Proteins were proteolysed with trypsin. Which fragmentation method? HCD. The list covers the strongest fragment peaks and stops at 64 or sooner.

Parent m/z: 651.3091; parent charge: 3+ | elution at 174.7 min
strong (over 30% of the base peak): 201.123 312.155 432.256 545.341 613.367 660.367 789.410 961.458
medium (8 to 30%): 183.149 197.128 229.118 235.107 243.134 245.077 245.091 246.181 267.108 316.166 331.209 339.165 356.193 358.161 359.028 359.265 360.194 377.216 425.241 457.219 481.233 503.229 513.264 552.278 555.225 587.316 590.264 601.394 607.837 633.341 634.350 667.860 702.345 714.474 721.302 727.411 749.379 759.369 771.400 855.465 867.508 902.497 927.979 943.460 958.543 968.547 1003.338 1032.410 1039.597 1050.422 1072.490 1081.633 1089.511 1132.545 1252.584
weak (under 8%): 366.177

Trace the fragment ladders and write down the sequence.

The neutral mass of the precursor (m/z 651.3091, 3+) is 1950.905 Da.

The y series is read from the C-terminus and starts from water plus a proton (19.018):
y? 331.209: +312.191 = a mass that would fit R + R
y? 432.256: +101.047 = T
y? 545.341: +113.085 = L/I
y? 660.367: +115.026 = D
y? 789.410: +129.043 = E
y? 902.497: +113.087 = L/I
y? 1132.545: +230.048 = a mass that would fit D + D
The whole peptide (MH+) lies 819.37 above the last y ion, matching a gap that this step does not resolve

b ions in order from the N-terminus, measured from a proton (1.007):
b? 356.193: +355.186 = a gap that this step does not resolve
b? 503.229: +147.036 = M(+15.99)
b? 590.264: +87.035 = S
b? 721.302: +131.038 = M
b? 1050.422: +329.120 = a gap that this step does not resolve

The complement of y 1132.545 lies 99.07 from b 721.302: V

Combined: [355.186]M(+15.99)SMV[230.048]LEDLT[312.191]. These steps give only the mass of each gap. Leu and Ile weigh the same, so both are written L.

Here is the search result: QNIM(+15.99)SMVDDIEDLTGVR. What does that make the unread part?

355.186 Da is QNI, whose residues add up to 355.186.
230.048 Da is DD, whose residues add up to 230.054.
312.191 Da is GVR, whose residues add up to 312.191.
Peptide mass: 1950.903 Da (calculated).

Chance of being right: 95%
Assigned peaks: y(3) +GVR at 331.209, y(4) +T at 432.256, y(5) +L at 545.341, y(6) +D at 660.367, y(7) +E at 789.410, y(8) +I at 902.497, y(10) +DD at 1132.545, b(3) +QNI at 356.193, b(4) +M(+15.99) at 503.229, b(5) +S at 590.264, b(6) +M at 721.302, b(9) +VDD at 1050.422, y(7)-H2O at 771.400, b(3)-NH3 at 339.165, b(9)-H2O at 1032.410, internal-DIE at 358.161